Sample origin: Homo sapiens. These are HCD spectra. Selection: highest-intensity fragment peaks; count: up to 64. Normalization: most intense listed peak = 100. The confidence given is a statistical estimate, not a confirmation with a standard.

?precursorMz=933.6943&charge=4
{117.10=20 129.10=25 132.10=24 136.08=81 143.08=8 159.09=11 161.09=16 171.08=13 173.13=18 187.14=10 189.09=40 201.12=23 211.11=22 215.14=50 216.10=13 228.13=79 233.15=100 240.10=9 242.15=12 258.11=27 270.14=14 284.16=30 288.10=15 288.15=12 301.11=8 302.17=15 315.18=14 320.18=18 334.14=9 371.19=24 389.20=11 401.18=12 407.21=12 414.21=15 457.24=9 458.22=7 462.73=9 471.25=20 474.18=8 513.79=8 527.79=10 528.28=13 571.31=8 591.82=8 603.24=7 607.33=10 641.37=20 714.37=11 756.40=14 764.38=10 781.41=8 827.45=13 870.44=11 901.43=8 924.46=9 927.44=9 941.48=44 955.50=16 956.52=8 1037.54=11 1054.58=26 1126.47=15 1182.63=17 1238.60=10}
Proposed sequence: VQWKVDNALQSGNSQESVTEQDSKDSTYSLSSTL 0.90
Modifications: none | Formula: C156H247N43O63 | Explained intensity: 76% | Bond coverage: 14 of 33
Peak annotations: {"233.15": "y2", "136.08": "imm Y", "228.13": "b2", "215.14": "y2-H2O", "941.48": "b8", "189.09": "int ST", "258.11": "int QE", "1054.58": "b9", "132.10": "y1", "201.12": "int VT", "211.11": "b2-NH3", "471.25": "b8++", "641.37": "b5", "320.18": "y3", "173.13": "int VT-CO", "1182.63": "b10", "161.09": "int ST-CO", "302.17": "y3-H2O", "414.21": "b3", "315.18": "int WK", "756.40": "b6", "270.14": "int SVT-H2O", "171.08": "int ST-H2O", "216.10": "int QS", "407.21": "y4", "288.15": "int SVT", "242.15": "int LQ", "159.09": "imm W", "389.20": "y4-H2O", "870.44": "b7", "1037.54": "b9-NH3", "607.33": "y6", "527.79": "b9++", "764.38": "b14++", "240.10": "int QE-H2O", "462.73": "b8-NH3++", "924.46": "b8-NH3", "927.44": "b17-H2O++", "591.82": "b10++", "474.18": "int TEQD", "301.11": "int DNA", "458.22": "int VTEQ"}